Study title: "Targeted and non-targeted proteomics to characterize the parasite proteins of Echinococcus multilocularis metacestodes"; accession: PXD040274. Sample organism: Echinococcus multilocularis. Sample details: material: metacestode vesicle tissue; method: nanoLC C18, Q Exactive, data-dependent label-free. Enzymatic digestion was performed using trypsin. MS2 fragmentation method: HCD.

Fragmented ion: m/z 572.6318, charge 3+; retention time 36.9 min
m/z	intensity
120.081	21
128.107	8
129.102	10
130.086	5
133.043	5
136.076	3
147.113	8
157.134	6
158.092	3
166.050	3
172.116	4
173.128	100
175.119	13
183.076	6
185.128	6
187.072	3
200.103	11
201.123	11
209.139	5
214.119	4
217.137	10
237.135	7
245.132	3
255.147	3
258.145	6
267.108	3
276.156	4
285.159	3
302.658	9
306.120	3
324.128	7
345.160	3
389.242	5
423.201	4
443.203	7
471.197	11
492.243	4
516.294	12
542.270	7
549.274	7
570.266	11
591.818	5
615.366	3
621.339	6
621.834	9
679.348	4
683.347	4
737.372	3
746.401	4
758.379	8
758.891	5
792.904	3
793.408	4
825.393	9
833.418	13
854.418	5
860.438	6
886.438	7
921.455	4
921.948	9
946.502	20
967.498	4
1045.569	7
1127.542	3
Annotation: y(1) 147.11 | y(2) 276.16 | y(3) 389.24 | y(4) 549.27 | y(7) 833.42 | y(8) 946.50 | y(9) 1045.57 | y(10) 2+ 591.82 | y(13) 2+ 758.38 | b(2) 201.12 | y(1)-H2O 129.10 | y(1)-NH3 130.09 | y(2)-H2O 258.15 | a(2) 173.13 | int GE 187.07 | int HV-CO 209.14 | int HV 237.14 | int EH 267.11 | int GEH-H2O 306.12 | int GEH 324.13 | int GEHV 423.20 | int FGEH 471.20 | immonium F 120.08 | immonium C(cam) 133.04
Interpretation: SIFGEHVLGNLC(+57.02)LEK [near certain]
PTMs: carbamidomethylation on C12 | Formula: C76H122N20O23S | Calculated monoisotopic mass: 1714.8712 Da | Error: +1.4 ppm | Share of listed intensity explained: 55% | Bond coverage: 9 of 14 | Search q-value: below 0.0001 | Source protein: Coatomer subunit beta (EmuJ_000777200, A0A068Y5X9) | Position in protein: 945-959 | Neutral mass: 1714.874 Da